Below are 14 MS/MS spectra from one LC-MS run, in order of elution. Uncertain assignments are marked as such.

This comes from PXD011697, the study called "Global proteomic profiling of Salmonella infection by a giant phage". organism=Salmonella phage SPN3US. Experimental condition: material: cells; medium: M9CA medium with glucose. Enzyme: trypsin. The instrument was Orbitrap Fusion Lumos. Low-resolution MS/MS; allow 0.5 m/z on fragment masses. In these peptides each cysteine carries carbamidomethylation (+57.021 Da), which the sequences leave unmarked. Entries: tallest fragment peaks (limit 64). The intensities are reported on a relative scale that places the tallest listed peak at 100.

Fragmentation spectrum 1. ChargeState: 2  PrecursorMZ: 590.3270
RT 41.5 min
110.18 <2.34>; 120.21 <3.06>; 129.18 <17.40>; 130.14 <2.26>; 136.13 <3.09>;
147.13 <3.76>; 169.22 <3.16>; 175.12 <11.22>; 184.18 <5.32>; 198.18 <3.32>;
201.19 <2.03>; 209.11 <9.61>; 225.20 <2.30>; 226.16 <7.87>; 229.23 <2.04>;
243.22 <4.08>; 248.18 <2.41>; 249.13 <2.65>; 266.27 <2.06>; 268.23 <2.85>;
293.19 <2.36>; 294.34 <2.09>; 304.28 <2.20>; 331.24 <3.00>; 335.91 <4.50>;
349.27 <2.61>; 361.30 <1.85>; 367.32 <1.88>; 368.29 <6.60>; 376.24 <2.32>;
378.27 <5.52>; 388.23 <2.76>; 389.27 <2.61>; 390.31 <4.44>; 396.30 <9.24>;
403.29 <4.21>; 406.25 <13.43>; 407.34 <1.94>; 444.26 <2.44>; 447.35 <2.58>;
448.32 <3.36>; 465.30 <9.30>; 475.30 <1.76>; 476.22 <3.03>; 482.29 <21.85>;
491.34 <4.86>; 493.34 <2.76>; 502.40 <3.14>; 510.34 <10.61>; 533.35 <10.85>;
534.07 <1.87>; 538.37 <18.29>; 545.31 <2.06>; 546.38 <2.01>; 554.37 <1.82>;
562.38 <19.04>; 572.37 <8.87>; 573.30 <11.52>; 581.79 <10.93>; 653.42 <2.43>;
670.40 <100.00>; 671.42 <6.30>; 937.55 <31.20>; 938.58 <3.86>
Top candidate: NKD(-18.01)GIPAVVER (high)
Bond coverage: 7 of 10; Measured neutral mass: 1178.639 Da; Order not shown by the fragments: D3-I5, V9-E10
Peak assignments: {"175.12": "y1", "225.20": "b2-H2O", "226.16": "b2-NH3", "243.22": "b2", "403.29": "y3", "482.29": "a5", "493.34": "b5-NH3", "502.40": "y4", "510.34": "b5", "533.35": "y10^2+", "573.30": "y5", "653.42": "y6-NH3", "670.40": "y6", "671.42": "y6 M+1", "937.55": "y9", "938.58": "y9 M+1"}

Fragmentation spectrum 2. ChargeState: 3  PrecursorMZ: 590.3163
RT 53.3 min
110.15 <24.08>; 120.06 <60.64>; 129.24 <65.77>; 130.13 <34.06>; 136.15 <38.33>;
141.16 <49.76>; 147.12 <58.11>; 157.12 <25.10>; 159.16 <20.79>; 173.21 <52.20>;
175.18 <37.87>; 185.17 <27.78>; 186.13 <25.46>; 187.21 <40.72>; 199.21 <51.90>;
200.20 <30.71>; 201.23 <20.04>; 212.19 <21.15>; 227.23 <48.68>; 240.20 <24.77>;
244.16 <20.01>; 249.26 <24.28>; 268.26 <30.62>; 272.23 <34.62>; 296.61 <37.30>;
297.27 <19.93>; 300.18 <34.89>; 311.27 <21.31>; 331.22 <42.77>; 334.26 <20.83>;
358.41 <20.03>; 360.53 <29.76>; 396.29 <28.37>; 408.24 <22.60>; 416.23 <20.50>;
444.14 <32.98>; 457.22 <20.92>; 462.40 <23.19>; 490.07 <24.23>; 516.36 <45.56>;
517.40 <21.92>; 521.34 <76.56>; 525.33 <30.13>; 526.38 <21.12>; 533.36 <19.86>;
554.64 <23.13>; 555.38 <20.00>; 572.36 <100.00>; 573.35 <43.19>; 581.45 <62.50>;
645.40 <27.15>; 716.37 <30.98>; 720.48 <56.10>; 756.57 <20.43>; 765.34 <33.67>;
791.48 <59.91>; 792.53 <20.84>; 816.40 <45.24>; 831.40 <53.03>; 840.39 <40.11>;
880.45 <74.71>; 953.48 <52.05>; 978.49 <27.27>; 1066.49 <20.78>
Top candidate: (+26.02)-RGPAIAQAFDAEGKPSK (low)
Measured neutral mass: 1767.927 Da
Peak assignments: {"120.06": "imm(F)", "147.12": "y1", "212.19": "a2", "240.20": "b2", "296.61": "b6^2+", "331.22": "y3", "396.29": "b8^2+", "408.24": "b4", "416.23": "y8^2+", "490.07": "y9^2+", "516.36": "y5", "521.34": "b5", "525.33": "y10^2+", "645.40": "y6", "716.37": "y7", "720.48": "b7", "756.57": "y15-H2O^2+", "765.34": "y15^2+", "791.48": "b8", "792.53": "b8 M+1", "831.40": "y8", "978.49": "y9"}

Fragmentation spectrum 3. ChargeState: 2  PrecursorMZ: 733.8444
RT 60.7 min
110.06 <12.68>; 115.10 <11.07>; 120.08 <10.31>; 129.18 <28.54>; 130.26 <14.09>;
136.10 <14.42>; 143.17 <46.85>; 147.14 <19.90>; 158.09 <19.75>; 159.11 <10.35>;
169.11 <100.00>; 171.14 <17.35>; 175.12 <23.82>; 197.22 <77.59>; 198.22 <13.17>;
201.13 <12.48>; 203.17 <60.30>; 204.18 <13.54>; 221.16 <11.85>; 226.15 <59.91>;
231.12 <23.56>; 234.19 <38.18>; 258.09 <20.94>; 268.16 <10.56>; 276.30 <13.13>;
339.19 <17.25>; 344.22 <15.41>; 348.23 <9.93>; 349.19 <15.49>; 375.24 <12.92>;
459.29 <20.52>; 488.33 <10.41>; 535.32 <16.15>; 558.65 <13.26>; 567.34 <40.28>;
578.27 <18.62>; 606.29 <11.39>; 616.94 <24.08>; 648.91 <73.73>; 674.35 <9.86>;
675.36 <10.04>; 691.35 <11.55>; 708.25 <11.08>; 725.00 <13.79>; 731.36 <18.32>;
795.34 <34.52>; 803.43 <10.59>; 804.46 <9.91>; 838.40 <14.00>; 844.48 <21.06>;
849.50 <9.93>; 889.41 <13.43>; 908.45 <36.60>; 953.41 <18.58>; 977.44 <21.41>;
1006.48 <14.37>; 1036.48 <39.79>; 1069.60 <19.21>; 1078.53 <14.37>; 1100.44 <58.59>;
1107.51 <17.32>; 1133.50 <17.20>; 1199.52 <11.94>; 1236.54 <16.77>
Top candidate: AVPVFDM(+15.99)LNDN(+0.98)SK (high) / AVPVFDM(+15.99)LN(+0.98)DNSK (very low)
The peaks do not settle the modification site.
Bond coverage: 10 of 12; Protein: Uncharacterized protein (SPN3US_0038, G5DED1); Measured neutral mass: 1465.674 Da; Order not shown by the fragments: A1-V2, N9-D10
Peak assignments (best match): {"120.08": "imm(F)", "129.18": "y1-H2O", "143.17": "a2", "147.14": "y1", "171.14": "b2", "234.19": "y2", "268.16": "b3", "339.19": "a4", "349.19": "y3", "578.27": "y5", "648.91": "y11^2+", "674.35": "y6-NH3", "691.35": "y6", "725.00": "parent-H2O^2+", "838.40": "y7", "889.41": "b8", "953.41": "y8", "1100.44": "y9", "1199.52": "y10"}

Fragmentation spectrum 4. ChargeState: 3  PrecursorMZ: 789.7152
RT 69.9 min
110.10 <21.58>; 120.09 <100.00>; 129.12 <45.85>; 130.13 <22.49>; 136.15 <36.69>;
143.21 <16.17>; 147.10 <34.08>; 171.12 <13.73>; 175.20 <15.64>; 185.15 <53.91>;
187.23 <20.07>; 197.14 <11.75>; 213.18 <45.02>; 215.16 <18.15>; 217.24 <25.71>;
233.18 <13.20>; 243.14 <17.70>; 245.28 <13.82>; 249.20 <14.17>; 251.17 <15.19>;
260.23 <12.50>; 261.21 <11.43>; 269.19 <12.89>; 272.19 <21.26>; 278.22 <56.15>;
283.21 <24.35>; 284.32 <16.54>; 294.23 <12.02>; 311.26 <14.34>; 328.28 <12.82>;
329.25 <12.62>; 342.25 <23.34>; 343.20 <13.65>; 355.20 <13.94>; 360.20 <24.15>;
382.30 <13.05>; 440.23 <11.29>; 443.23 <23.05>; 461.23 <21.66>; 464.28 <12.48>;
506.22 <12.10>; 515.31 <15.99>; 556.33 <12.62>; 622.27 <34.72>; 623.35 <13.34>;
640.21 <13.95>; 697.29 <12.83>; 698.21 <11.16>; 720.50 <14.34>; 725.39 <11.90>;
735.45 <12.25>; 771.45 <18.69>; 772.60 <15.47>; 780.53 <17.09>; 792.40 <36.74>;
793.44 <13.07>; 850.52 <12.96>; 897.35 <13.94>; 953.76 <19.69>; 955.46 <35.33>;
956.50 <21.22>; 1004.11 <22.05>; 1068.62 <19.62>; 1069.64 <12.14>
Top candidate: DPFTLTEHDNKLYGLGTADMK with an M+1 precursor (very high)
Bond coverage: 12 of 20; Measured neutral mass: 2366.124 Da (M+1 peak); Order not shown by the fragments: D1-P2, L5-L12
Peak assignments: {"110.10": "imm(H)", "120.09": "imm(F)", "129.12": "y1-H2O", "136.15": "imm(Y)", "147.10": "y1", "185.15": "a2", "197.14": "y3^2+", "213.18": "b2", "278.22": "y2", "283.21": "y5^2+", "360.20": "b3", "443.23": "b4-H2O", "461.23": "b4", "464.28": "y4", "556.33": "b5-H2O", "622.27": "y6", "623.35": "y6 M+1", "735.45": "y7", "792.40": "y8", "793.44": "y8 M+1", "953.76": "y17^2+", "955.46": "y9", "956.50": "y9 M+1", "1004.11": "y18^2+", "1068.62": "y10 or y19-H2O^2+"}

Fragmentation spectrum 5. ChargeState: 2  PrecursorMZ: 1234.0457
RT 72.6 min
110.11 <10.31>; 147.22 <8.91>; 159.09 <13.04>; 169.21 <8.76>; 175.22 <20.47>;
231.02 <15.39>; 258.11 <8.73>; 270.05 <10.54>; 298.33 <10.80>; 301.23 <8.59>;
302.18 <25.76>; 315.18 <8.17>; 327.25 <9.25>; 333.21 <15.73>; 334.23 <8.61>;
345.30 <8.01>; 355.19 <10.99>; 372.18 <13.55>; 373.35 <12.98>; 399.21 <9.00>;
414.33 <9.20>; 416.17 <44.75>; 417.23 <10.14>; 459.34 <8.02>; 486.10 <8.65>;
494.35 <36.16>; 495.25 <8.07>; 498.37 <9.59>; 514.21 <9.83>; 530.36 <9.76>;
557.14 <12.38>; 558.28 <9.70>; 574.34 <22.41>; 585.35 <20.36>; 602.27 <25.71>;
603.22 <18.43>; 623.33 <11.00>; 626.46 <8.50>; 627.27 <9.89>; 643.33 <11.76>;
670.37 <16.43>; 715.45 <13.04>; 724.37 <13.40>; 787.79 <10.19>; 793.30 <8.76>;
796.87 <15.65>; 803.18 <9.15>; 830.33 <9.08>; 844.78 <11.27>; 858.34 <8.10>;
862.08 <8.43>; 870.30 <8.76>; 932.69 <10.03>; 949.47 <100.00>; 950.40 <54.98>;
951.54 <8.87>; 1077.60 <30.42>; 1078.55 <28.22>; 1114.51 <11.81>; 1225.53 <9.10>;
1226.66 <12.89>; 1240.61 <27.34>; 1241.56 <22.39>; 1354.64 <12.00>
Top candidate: DDANWLCHTLYQPQTESMTR with an M+1 precursor (high)
Bond coverage: 12 of 19; Measured neutral mass: 2466.077 Da (M+1 peak); Order not shown by the fragments: C7-L10, P13-Q14, S17-T19
Peak assignments: {"110.11": "imm(H)", "159.09": "imm(W)", "175.22": "y1", "231.02": "b2", "302.18": "b3", "399.21": "b4-NH3", "416.17": "b4", "417.23": "b4 M+1", "494.35": "y4", "495.25": "y4 M+1", "574.34": "a5", "585.35": "b5-NH3", "602.27": "b5", "623.33": "y5", "715.45": "b6", "724.37": "y6", "858.34": "b7-NH3", "949.47": "y8", "950.40": "y8 M+1", "1077.60": "y9", "1226.66": "b10", "1240.61": "y10", "1241.56": "y10 M+1"}

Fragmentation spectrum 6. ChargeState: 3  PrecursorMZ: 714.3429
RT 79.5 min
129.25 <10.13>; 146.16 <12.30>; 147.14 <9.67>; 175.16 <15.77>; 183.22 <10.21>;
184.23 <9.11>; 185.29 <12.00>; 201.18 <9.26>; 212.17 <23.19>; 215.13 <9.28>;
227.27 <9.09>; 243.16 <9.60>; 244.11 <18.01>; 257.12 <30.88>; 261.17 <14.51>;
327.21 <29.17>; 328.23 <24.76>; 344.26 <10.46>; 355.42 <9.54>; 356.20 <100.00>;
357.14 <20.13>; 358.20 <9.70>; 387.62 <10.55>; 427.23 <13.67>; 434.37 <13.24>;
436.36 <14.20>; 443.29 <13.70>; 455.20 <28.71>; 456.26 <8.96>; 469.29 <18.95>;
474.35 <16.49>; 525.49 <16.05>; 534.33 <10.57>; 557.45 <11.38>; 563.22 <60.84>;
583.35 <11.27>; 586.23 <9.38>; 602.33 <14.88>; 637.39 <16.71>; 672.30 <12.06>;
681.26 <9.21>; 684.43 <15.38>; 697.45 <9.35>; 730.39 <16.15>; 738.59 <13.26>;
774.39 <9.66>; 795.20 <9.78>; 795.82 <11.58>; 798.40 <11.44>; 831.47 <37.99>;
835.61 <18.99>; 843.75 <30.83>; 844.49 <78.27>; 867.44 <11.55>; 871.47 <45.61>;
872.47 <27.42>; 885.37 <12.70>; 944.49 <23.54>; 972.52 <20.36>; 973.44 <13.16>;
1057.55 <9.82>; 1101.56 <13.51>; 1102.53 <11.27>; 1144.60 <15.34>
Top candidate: no reliable match
Measured neutral mass: 2140.007 Da

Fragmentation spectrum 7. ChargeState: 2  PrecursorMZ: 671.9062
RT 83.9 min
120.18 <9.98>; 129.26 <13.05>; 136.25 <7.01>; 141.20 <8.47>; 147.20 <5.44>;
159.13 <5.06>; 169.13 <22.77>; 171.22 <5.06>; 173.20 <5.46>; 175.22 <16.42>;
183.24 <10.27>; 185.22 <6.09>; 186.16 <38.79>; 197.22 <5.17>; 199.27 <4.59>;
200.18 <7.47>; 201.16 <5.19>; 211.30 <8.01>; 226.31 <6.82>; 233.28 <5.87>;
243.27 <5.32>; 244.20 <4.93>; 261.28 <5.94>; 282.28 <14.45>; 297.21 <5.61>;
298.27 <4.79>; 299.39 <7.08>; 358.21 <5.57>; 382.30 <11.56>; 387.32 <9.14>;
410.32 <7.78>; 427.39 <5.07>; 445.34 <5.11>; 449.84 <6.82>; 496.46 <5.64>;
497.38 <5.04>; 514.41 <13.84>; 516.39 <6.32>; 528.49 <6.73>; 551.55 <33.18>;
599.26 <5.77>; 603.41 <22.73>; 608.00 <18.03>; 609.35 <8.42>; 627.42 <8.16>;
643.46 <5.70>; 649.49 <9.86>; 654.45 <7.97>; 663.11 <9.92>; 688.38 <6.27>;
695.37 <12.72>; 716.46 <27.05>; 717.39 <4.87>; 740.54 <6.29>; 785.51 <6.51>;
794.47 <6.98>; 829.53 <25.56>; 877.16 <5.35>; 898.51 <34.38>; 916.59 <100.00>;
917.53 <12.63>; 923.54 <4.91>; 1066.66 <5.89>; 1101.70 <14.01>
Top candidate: none found
Measured neutral mass: 1341.798 Da

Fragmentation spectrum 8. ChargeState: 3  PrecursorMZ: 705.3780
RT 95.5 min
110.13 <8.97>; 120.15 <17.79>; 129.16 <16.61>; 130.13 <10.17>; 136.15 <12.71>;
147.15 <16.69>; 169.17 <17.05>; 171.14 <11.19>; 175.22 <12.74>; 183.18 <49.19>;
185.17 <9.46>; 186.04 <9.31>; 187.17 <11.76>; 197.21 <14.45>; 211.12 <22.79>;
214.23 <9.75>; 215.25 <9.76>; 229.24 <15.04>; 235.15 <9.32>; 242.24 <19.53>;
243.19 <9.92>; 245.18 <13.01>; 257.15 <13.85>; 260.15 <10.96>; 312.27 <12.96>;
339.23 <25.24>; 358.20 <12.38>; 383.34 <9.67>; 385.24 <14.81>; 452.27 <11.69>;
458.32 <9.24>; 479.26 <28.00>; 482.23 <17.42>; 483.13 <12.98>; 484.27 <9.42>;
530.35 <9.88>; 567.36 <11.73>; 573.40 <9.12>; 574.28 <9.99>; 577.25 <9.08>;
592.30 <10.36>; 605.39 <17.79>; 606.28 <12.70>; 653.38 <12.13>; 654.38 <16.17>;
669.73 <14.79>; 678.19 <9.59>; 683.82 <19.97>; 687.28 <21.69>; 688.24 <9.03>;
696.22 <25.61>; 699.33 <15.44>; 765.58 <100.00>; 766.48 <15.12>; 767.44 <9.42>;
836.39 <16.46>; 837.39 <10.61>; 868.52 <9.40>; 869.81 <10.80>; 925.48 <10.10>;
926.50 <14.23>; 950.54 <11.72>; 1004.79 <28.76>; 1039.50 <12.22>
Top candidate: no reliable match
Measured neutral mass: 2113.112 Da

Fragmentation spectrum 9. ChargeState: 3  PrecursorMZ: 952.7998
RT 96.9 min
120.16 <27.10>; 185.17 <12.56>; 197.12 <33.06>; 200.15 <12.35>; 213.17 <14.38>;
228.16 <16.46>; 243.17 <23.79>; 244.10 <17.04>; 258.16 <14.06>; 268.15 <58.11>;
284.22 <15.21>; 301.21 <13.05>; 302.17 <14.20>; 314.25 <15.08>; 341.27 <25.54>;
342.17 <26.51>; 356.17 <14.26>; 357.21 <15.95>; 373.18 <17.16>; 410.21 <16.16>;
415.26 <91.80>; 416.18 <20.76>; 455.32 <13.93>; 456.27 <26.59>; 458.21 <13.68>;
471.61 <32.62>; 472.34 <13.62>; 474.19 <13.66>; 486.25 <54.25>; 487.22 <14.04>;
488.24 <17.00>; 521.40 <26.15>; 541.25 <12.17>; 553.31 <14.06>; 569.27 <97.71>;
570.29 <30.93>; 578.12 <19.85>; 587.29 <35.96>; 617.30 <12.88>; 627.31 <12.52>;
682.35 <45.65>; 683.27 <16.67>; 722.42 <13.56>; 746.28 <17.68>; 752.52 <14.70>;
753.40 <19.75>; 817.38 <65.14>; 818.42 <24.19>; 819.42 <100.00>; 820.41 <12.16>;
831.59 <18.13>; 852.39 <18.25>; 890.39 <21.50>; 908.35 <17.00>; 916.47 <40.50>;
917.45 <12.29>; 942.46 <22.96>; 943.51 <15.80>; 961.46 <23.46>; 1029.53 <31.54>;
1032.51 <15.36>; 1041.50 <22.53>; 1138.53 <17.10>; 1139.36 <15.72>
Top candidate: (+43.01)-LGAMATINQVIDQETAQLVAEEM(+15.99)GHK (very low)
Measured neutral mass: 2855.378 Da
Peak assignments: {"284.22": "y2", "341.27": "y3", "488.24": "y4", "617.30": "y5", "746.28": "y6", "817.38": "y7", "818.42": "y7 M+1", "916.47": "y8", "917.45": "y8 M+1", "1029.53": "y9"}

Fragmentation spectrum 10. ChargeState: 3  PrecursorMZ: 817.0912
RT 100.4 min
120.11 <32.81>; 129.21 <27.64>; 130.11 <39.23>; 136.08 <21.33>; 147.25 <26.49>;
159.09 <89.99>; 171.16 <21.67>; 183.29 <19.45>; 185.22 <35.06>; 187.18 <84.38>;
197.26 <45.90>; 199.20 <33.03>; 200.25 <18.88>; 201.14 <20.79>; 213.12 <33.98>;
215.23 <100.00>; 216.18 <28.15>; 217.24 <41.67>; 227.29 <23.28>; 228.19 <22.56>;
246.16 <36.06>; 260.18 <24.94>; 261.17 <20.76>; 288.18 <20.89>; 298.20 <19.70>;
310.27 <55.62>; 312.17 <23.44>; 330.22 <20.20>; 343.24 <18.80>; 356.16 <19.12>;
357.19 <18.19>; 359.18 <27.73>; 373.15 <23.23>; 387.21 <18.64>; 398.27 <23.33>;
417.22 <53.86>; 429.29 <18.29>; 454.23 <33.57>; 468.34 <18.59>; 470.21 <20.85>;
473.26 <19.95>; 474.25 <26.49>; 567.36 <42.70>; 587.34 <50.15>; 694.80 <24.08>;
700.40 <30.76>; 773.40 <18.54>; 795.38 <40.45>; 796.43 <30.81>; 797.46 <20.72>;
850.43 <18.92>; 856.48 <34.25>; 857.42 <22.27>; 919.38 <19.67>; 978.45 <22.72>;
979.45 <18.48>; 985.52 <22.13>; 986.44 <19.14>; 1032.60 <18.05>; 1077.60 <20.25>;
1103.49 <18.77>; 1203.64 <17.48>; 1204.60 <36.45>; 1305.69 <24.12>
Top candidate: unknown
Measured neutral mass: 2448.252 Da

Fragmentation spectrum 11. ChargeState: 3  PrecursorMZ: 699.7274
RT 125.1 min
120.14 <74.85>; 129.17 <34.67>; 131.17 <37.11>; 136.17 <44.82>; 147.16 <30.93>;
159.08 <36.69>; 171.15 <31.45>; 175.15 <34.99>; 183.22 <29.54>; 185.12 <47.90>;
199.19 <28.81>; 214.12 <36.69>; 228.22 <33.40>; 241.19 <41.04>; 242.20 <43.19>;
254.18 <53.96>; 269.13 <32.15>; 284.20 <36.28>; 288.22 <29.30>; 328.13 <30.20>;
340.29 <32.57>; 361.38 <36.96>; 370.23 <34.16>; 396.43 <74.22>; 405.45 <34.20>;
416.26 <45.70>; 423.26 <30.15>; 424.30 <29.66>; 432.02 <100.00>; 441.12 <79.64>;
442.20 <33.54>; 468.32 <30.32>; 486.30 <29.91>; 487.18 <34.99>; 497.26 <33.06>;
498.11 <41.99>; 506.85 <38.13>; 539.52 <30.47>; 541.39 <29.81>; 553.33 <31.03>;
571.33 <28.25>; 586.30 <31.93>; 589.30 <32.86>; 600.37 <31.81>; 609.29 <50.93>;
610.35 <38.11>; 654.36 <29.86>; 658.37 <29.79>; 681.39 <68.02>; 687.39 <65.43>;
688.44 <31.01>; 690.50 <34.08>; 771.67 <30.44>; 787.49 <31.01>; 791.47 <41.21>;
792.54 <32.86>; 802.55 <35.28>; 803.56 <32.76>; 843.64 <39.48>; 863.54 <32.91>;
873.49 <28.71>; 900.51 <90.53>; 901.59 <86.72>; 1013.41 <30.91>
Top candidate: AAEILHRQLALRESTPYK with an M+1 precursor (low) / ALGIESALVAATPDVSEIIAR with an M+1 precursor (very low)
The evidence is split between these peptides.
Measured neutral mass: 2096.160 Da (M+1 peak)
Peak assignments (best match): {"136.17": "imm(Y)", "147.16": "y1", "396.43": "b7^2+", "571.33": "y14^3+", "589.30": "y10^2+", "609.29": "y15^3+ or b11^2+", "687.39": "b12^2+", "791.47": "b7", "1013.41": "y17^2+"}

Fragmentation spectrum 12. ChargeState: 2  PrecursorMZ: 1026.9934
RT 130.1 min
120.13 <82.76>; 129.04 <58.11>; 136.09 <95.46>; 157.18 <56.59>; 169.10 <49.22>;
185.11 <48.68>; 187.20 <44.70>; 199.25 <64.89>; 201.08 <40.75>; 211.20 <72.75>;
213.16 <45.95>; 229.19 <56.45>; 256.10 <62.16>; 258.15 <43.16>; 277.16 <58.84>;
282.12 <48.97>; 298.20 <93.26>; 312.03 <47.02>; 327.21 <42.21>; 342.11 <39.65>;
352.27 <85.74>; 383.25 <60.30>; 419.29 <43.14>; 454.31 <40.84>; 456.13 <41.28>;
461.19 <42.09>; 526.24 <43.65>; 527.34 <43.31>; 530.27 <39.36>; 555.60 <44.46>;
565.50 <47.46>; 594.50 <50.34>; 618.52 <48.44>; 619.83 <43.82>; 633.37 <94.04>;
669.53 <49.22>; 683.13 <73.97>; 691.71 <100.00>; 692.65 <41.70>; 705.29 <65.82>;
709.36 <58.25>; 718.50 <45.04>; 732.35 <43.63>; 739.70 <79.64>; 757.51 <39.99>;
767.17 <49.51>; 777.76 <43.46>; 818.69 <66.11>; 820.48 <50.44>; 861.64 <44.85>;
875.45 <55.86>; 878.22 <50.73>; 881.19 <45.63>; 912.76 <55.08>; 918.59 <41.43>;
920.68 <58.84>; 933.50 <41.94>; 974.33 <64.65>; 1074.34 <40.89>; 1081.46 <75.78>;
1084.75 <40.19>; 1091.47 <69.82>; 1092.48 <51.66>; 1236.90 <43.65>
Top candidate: ALAAN(+0.98)GFNDVDFEIVESIAG (very low)
Measured neutral mass: 2051.972 Da
Peak assignments: {"120.13": "imm(F)", "129.04": "y2-H2O", "157.18": "a2", "185.11": "b2", "256.10": "b3", "327.21": "b4", "875.45": "b9", "974.33": "b10"}

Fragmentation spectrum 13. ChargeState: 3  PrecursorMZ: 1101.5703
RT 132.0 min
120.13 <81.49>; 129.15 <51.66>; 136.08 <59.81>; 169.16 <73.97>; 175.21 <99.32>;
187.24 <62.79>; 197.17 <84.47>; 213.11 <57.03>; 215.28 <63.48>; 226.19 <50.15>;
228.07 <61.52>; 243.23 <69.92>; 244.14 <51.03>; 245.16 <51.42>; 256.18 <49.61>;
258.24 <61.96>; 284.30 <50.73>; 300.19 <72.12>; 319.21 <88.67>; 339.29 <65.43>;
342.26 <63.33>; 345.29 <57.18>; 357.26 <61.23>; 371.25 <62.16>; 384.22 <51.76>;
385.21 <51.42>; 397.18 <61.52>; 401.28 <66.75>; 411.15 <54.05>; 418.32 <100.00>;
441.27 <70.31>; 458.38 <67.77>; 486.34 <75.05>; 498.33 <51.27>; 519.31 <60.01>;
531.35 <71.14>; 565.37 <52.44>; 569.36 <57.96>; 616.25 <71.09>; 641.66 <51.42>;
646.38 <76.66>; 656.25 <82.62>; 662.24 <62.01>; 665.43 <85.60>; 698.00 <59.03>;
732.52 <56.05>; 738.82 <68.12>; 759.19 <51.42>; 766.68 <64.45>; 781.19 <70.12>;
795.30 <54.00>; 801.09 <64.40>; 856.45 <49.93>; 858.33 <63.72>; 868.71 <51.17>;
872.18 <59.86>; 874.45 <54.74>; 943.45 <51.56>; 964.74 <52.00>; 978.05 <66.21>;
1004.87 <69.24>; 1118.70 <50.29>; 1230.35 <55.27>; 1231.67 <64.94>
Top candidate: DLSDRLTGFLNNITLGELVNNQEVLDVSGR with an M+1 precursor (low) / DLSDRLTGFLNNITLGELVN(+0.98)NQEVLDVSGR (very low) / DLSDRLTGFLNNITLGELVNN(+0.98)QEVLDVSGR (very low) / DLSDRLTGFLNNITLGELVNNQ(+0.98)EVLDVSGR (very low)
Measured neutral mass: 3301.689 Da (M+1 peak)
Peak assignments (best match): {"120.13": "imm(F)", "175.21": "y1", "319.21": "y3", "401.28": "b7^2+ or y4-NH3", "418.32": "y4", "646.38": "y6", "874.45": "y8", "1118.70": "b10"}

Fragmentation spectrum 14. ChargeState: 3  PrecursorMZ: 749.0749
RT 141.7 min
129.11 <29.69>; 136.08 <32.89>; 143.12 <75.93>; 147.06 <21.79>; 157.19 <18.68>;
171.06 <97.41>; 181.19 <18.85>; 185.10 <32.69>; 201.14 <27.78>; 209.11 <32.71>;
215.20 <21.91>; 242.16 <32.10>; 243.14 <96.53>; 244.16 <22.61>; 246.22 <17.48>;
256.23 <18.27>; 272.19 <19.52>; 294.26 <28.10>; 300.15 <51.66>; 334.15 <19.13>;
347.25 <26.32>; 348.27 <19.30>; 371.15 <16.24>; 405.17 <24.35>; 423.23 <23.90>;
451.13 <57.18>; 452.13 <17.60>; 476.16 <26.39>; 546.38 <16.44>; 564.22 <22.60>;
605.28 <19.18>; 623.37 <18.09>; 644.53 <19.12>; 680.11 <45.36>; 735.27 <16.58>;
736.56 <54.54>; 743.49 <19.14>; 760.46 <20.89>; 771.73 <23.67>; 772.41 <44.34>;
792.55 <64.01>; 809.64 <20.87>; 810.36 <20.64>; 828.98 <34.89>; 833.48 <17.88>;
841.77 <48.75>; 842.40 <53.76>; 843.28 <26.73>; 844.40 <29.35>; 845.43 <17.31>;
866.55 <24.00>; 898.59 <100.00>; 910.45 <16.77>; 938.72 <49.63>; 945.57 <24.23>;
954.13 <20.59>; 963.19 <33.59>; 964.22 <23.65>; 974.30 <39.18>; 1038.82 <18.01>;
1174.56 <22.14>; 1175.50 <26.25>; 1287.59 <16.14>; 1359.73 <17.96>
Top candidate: unidentified
Measured neutral mass: 2244.203 Da